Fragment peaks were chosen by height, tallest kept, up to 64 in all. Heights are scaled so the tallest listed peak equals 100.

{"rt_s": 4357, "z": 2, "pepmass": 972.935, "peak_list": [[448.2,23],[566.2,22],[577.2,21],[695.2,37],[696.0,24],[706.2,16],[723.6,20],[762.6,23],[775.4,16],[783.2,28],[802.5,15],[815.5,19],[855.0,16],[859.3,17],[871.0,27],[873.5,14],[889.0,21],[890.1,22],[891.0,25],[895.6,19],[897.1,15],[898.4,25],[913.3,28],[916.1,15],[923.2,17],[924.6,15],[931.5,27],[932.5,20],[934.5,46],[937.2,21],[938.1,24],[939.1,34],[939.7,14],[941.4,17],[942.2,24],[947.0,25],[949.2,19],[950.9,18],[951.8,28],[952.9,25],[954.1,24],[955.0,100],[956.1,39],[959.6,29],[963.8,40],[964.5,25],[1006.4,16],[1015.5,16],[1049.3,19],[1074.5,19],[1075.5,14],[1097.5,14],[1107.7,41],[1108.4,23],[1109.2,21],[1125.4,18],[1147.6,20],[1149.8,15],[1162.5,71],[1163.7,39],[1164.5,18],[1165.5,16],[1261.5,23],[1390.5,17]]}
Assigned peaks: 448.2 = y3, 577.2 = y4, 706.2 = y5, 934.5 = y7, 1049.3 = y8, 1162.5 = y9, 1261.5 = y10, 1390.5 = y11, 696.0 = y11++, 783.2 = b7, 963.8 = p-H2O++, 1163.7 = y9 13C
ID: YYGGNEVIDEVEELC(+57.02)R (99%)
Modified residues: carbamidomethylation on C15
Calculated mass: 1943.8571 Da
Bond coverage: 8 of 15
Order not fixed by the main ion series: Y1-N5, E10-V11, L14-R16

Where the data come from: The peptides come from proteins digested with trypsin. Fragmented by CID. Fragment m/z values are accurate only to about 0.5.